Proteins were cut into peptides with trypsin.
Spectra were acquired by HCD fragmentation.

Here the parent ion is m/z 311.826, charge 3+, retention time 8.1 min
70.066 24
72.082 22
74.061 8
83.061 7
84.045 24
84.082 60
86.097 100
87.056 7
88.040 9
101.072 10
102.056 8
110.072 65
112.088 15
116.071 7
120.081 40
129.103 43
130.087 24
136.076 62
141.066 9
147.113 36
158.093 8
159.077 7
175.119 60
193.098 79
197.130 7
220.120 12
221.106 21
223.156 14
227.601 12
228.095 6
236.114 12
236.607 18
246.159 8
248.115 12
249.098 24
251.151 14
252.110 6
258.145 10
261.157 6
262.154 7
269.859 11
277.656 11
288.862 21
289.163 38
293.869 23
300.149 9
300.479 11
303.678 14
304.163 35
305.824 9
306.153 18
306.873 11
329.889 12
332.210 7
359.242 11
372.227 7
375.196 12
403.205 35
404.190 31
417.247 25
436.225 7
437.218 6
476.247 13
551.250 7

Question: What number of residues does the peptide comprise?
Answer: Residues: 7.

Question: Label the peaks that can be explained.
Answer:
- 175.119: y1
- 304.163: y2
- 417.247: y3
- 277.656: y4^2
- 403.205: y6^2
- 158.093: y1-NH3
- 248.115: b2-H2O
- 249.098: b2-NH3
- 101.072: a1
- 305.824: precursor-H2O^3
- 306.153: precursor-NH3^3
- 84.045: immonium E-H2O
- 86.097: immonium L/I
- 87.056: immonium N
- 102.056: immonium E
- 110.072: immonium H
- 112.088: immonium R-NH3

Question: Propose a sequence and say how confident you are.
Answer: QHNHLER 0.99

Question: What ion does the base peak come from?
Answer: The peak at m/z 86.097 belongs to immonium L/I, i.e. the immonium ion of leucine or isoleucine.

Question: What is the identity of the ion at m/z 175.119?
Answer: The signal at m/z 175.119 corresponds to y1, namely the last residue (R), charge 1+.

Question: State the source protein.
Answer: Oxysterol-binding protein 1 (OSBP, P22059), residues 314 to 320.